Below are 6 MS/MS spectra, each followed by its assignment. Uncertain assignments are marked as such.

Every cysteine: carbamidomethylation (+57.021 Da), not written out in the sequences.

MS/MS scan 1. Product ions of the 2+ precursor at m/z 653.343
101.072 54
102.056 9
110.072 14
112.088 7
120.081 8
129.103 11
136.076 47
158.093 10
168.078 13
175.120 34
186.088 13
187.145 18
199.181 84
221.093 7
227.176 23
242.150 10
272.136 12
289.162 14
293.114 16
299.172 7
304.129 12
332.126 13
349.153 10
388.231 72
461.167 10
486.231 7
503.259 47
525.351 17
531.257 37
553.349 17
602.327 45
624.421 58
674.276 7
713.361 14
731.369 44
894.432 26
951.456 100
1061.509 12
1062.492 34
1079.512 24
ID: LLQGYEVDVNR
P(correct): 99%
Calculated mass: 1304.6725 Da; Matched intensity: 80%; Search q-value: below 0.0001; Protein: Pru domain-containing protein (NCU02634, V5IQU7); Measured neutral mass: 1304.671 Da
Peaks accounted for:
951.456: y8
199.181: a2
388.231: y3
101.072: Q immonium
136.076: Y immonium
503.259: y4
602.327: y5
731.369: y6
531.257: y9-H2O++
1062.492: y9-NH3
175.120: y1
894.432: y7
1079.512: y9
227.176: b2
293.114: int YE
289.162: y2
713.361: y6-H2O
186.088: int QG
1061.509: y9-H2O
272.136: y2-NH3
242.150: int LQ
349.153: int QGY
158.093: y1-NH3
102.056: E immonium
221.093: int GY
486.231: y4-NH3
299.172: int LQG
112.088: R-NH3 immonium

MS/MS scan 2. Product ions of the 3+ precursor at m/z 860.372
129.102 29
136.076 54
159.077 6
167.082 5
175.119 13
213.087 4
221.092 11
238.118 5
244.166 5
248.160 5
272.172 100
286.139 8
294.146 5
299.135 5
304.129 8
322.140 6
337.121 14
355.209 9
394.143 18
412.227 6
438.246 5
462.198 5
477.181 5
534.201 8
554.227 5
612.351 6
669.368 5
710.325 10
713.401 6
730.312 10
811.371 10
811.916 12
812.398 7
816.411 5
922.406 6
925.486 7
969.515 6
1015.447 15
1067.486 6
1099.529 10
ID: GLDAPSAITDS(+79.97)PNSSAPSTPNNDDR
P(correct): 25%
Alternative assignments: GLDAPSAITDSPNSS(+79.97)APSTPNNDDR, 15%; GLDAPS(+79.97)AITDSPNSSAPSTPNNDDR, 5%; GLDAPSAITDSPNS(+79.97)SAPSTPNNDDR, 5%
Measured neutral mass: 2578.094 Da
Peaks accounted for for the leading candidate:
1015.447: y9
175.119: y1
730.312: y6
286.139: b3

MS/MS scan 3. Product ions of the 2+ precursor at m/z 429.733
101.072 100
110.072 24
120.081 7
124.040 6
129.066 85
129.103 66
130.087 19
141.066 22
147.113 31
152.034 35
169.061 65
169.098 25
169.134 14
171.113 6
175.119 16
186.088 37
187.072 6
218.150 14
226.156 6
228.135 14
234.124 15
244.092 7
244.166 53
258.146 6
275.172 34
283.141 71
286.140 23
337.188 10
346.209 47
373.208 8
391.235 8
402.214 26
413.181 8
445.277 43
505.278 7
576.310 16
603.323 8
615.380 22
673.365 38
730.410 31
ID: GADGLVAGAK
P(correct): 90%
Calculated mass: 857.4607 Da; Matched intensity: 51%; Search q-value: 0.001; Protein: Sterol 24-C-methyltransferase erg-4 (erg-4, Q9P3R1); Measured neutral mass: 857.451 Da
Peaks accounted for:
101.072: a2
129.066: b2
129.103: y1-H2O
346.209: y4
445.277: y5
275.172: y3
147.113: y1
730.410: y8
286.140: int DGL
615.380: y7
130.087: y1-NH3
228.135: int VAG
218.150: y2
244.092: b3
258.146: y3-NH3
171.113: int GL
187.072: int AD

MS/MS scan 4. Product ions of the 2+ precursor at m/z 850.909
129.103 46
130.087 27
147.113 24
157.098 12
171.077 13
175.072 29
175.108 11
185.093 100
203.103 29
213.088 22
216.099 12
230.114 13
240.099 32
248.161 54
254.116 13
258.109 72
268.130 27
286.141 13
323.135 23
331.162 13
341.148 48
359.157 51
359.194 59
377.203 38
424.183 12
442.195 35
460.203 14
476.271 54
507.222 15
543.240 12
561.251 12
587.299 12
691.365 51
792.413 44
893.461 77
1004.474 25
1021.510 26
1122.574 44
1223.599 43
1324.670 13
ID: SSTTTTTQTTSQVETK
P(correct): 99%
Calculated mass: 1699.8112 Da; Matched intensity: 76%; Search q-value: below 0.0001; Protein: rRNA-processing protein cgr-1 (cgr-1, Q7SDA6); Measured neutral mass: 1699.803 Da
Peaks accounted for:
185.093: int TT-H2O
893.461: y8
258.109: b3-H2O
359.194: y3-H2O
476.271: y4
248.161: y2
359.157: b4-H2O
691.365: y6
129.103: y1-H2O
1122.574: y10
792.413: y7
1223.599: y11
377.203: y3
203.103: int TT
175.072: b2
130.087: y1-NH3
1021.510: y9
147.113: y1
460.203: b5-H2O
230.114: int TQ
331.162: int TTQ
1324.670: y12
561.251: b6-H2O
216.099: int SQ
587.299: y5-NH3
175.108: int TT-CO

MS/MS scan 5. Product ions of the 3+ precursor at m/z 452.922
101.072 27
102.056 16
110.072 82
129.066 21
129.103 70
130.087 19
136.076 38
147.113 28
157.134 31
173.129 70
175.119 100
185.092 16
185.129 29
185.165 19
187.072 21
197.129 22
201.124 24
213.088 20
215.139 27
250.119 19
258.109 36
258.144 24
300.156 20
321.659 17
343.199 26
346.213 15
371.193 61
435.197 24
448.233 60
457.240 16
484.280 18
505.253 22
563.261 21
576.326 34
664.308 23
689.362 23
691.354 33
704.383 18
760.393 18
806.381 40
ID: IAGEIIASQQAQK
P(correct): 99%
Calculated mass: 1355.7409 Da; Matched intensity: 38%; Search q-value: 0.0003; Protein: Phosphoribosylglycinamide formyltransferase (ad-9, Q7SD96); Measured neutral mass: 1355.744 Da
Peaks accounted for:
129.103: y1-H2O
371.193: b4
258.109: int AGE
157.134: a2
185.129: b2
147.113: y1
101.072: Q immonium
343.199: a4
258.144: y2-NH3
689.362: y6
300.156: int GEI
130.087: y1-NH3
760.393: y7
484.280: b5
457.240: y4-NH3
102.056: E immonium
346.213: y3

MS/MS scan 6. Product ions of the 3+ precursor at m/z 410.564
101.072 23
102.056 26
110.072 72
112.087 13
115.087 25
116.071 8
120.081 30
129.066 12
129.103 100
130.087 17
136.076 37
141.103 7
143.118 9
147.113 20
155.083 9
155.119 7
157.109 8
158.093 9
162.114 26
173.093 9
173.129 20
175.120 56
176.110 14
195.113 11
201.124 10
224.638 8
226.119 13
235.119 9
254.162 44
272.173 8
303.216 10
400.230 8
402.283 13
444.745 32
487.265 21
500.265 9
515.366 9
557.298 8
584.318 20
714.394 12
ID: RPPPPTPSAGPR
P(correct): 99%
Calculated mass: 1228.6677 Da; Matched intensity: 28%; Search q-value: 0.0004; Protein: SANT domain-containing protein (NCU10346, V5IN25); Measured neutral mass: 1228.670 Da
Peaks accounted for:
175.120: y1
254.162: b2
487.265: y5
584.318: y6
176.110: b3++
112.087: R-NH3 immonium
226.119: int AGP
158.093: y1-NH3
400.230: y4
272.173: y2
224.638: b4++
157.109: y1-H2O

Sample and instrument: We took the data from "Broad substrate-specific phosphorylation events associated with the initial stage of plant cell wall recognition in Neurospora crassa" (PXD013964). Biological source: Neurospora crassa. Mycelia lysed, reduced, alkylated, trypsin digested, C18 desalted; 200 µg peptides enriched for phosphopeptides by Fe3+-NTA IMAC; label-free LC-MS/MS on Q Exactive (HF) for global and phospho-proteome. The proteins had been digested by trypsin.